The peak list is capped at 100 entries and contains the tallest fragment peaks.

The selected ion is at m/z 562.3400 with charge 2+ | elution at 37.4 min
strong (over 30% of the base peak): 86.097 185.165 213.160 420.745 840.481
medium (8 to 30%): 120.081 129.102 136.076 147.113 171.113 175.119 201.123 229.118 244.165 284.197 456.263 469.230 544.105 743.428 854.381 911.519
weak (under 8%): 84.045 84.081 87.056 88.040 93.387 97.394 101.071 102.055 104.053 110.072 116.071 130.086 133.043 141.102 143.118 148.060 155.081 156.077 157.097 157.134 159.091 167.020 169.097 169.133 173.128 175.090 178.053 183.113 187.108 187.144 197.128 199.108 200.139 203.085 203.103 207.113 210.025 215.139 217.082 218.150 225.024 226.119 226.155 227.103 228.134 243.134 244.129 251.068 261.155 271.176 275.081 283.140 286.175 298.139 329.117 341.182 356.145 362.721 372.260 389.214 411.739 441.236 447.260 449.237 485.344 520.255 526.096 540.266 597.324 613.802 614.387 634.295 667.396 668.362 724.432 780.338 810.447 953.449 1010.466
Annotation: 84.05 E-H2O immonium | 84.08 K-NH3 immonium | 86.10 L/I immonium | 102.06 E immonium | 129.10 y1-H2O | 130.09 y1-NH3 | 141.10 int. AP-CO | 143.12 int. VA-CO | 147.11 y1 | 169.10 int. AP | 171.11 int. VA | 185.17 a2 | 199.11 int. PE-CO | 213.16 b2 | 215.14 int. EL-CO | 226.16 y2-H2O | 227.10 int. PE | 243.13 int. EL | 244.17 y2 | 284.20 b3 | 298.14 int. APE | 356.15 int. PEE | 372.26 y3 | 411.74 y7-H2O(2+) | 420.75 y7(2+) | 447.26 y8-H2O(2+) | 456.26 y8(2+) | 469.23 int. PEEL | 485.34 y4 | 597.32 int. PEELK | 614.39 y5 | 743.43 y6 | 840.48 y7 | 911.52 y8
Proposed peptide: LVAPEELKPK
Confidence in the match: secure, 99%
Could also be: none
Modified residues: none | Elemental formula: C52H90N12O15 | Calculated monoisotopic mass: 1122.6649 Da | Matched intensity: 69% | Backbone bonds with an ion: 8 of 9 | Organism: Porites lobata | Precursor neutral mass: 1122.665 Da

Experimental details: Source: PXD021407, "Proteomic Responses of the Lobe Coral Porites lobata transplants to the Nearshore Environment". The sample material stems from Porites lobata. Recorded for this sample: material: coral fragment; extract: host S9 post-mitochondrial protein fraction, tryptic digest. Cleavage enzyme: trypsin. Recorded with HCD fragmentation (instrument: Q Exactive).